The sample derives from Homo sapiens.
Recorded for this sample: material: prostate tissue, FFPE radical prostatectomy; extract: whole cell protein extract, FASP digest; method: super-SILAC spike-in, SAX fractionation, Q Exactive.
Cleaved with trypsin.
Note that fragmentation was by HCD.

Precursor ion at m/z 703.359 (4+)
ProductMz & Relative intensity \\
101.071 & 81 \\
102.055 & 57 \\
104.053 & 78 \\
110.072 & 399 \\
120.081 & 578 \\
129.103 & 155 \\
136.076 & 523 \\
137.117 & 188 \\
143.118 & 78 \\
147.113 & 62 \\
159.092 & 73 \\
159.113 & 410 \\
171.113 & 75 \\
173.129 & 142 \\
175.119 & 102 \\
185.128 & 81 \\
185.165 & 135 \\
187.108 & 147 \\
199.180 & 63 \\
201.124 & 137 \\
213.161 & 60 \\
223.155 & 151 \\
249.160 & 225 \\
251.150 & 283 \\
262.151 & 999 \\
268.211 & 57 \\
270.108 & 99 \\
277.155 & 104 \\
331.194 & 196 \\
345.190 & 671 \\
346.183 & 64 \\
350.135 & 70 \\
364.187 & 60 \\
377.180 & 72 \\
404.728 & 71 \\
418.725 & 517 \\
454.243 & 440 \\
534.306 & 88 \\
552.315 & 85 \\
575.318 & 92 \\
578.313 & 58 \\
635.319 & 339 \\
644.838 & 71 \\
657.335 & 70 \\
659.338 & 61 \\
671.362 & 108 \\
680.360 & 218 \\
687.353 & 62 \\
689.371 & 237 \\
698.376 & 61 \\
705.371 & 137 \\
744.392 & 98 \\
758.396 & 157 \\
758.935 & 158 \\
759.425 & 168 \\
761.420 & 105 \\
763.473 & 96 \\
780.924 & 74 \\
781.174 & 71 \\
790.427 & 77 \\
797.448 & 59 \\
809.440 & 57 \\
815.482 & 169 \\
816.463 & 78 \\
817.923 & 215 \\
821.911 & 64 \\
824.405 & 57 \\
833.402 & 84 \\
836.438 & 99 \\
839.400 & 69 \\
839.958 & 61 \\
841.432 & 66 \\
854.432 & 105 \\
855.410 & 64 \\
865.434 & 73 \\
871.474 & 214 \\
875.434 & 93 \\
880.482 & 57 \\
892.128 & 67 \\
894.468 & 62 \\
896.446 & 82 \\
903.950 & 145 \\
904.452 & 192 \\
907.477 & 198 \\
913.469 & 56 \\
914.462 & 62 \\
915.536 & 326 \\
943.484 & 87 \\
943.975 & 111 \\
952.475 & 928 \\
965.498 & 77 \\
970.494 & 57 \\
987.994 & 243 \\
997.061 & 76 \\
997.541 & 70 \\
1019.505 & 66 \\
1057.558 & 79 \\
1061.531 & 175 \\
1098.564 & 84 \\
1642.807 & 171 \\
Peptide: HLISTHFAPGDFQGFALVNPQRN[Deamidated]SR
Estimated probability: 0.98
Share of listed intensity explained: 56%; Backbone bonds with an ion: 15 of 24; Protein: Basement membrane-specific heparan sulfate proteoglycan core protein (HSPG2, P98160); Organism: Homo sapiens; Measured neutral mass: 2809.407 Da
Marked peaks:
101.071 imm(Q)
110.072 imm(H)
120.081 imm(F)
173.129 int IS-CO
175.119 y1
185.128 int AL
185.165 int LV-CO
201.124 int IS
213.161 int LV
223.155 a2
251.150 b2
262.151 y2
270.108 int PGD
345.190 b6++
377.180 y3
418.725 b7++
454.243 b8++
534.306 b5-H2O
552.315 b5
578.313 y10++
635.319 y17+++
671.362 b6-H2O
680.360 y12++
689.371 b6
744.392 y13++
758.396 y6
817.923 y14++
836.438 b7
854.432 y7-H2O
855.410 y7-NH3
875.434 y15++
903.950 y16++
904.452 y16++ iso1
907.477 b8
952.475 y17++
987.994 y18++